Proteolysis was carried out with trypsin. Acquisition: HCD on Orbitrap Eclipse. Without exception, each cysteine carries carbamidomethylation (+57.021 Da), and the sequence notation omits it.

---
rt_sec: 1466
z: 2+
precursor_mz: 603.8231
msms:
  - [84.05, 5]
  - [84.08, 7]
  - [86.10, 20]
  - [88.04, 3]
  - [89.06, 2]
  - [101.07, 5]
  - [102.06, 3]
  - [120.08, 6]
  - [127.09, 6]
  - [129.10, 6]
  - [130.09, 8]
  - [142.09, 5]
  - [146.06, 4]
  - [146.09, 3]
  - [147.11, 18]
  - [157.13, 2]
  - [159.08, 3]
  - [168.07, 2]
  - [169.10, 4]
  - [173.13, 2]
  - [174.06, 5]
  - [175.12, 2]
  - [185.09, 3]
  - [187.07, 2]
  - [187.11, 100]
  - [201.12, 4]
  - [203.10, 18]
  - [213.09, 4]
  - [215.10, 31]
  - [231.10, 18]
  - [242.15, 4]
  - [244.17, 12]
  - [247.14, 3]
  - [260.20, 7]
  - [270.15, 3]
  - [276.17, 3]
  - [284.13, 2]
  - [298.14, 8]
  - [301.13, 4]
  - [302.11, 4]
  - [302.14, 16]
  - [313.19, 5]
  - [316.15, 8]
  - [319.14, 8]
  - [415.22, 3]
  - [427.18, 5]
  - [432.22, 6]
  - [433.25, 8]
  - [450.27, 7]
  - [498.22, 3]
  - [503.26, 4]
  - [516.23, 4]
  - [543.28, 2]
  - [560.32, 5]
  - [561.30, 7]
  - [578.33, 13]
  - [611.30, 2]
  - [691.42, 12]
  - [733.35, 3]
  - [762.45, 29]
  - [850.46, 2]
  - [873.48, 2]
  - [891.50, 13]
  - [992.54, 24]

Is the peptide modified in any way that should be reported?
Yes. Reportable: oxidation to kynurenine on W8.

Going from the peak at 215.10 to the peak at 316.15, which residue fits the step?
The peaks are 101.05 apart, matching threonine (T) with residue mass 101.05.

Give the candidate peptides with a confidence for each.
DVTEAIQW(kyn)IK [probable, 90%]

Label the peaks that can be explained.
y1 (147.11), y2 (260.20), y3 (450.27), y4 (578.33), y5 (691.42), y6 (762.45), y7 (891.50), y8 (992.54), b2 (215.10), b3 (316.15), b5 (516.23), y1-H2O (129.10), y1-NH3 (130.09), y3-NH3 (433.25), y4-H2O (560.32), y4-NH3 (561.30), y7-H2O (873.48), b3-H2O (298.14), b4-H2O (427.18), b5-H2O (498.22), b6-H2O (611.30), a1 (88.04), a2 (187.11), int(VT-CO) (173.13), int(VT) (201.12), int(TE-CO) (203.10), int(TE-H2O) (213.09), int(TE) (231.10), int(IQ) (242.15), int(TEA-H2O) (284.13), int(TEA) (302.14), int(AIQ) (313.19), int(QW(kyn)) (319.14), int(TEAI) (415.22), int(IQW(kyn)) (432.22), int(AIQW(kyn)) (503.26), Imm-E-H2O (84.05), Imm-K-NH3 (84.08), Imm-L/I (86.10), Imm-Q (101.07), Imm-E (102.06)

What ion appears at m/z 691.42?
The signal at m/z 691.42 corresponds to y5, namely the last 5 residues (IQWIK), charge 1+.